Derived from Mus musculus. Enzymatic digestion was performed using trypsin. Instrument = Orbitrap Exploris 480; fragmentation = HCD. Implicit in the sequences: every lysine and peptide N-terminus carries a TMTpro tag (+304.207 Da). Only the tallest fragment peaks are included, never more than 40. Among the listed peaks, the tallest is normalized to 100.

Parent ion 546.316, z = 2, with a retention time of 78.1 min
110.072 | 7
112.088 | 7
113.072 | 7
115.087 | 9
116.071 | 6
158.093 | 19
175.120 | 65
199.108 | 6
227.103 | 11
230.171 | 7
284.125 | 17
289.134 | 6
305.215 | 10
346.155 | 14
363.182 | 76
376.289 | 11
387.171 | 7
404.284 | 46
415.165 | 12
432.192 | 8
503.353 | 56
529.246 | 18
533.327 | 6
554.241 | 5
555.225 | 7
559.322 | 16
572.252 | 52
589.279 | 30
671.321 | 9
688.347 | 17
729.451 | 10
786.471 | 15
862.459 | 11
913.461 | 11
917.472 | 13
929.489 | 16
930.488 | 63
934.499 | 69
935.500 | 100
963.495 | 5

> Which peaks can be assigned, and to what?
175.120 (y1) | 363.182 (y3) | 589.279 (y5) | 688.347 (y6) | 404.284 (b1) | 503.353 (b2) | 729.451 (b4) | 786.471 (b5) | 158.093 (y1-NH3) | 289.134 (y2-NH3) | 346.155 (y3-NH3) | 572.252 (y5-NH3) | 671.321 (y6-NH3) | 376.289 (a1) | 199.108 (int(PE-CO)) | 227.103 (int(PE)) | 284.125 (int(PEG)) | 415.165 (int(PEGM)) | 112.088 (R-NH3 immonium) | 305.215 (whole tag)

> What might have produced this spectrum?
VVPEGMR
Certainty: very strong

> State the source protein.
Complement C3 (C3, P01027), residues 931 to 937.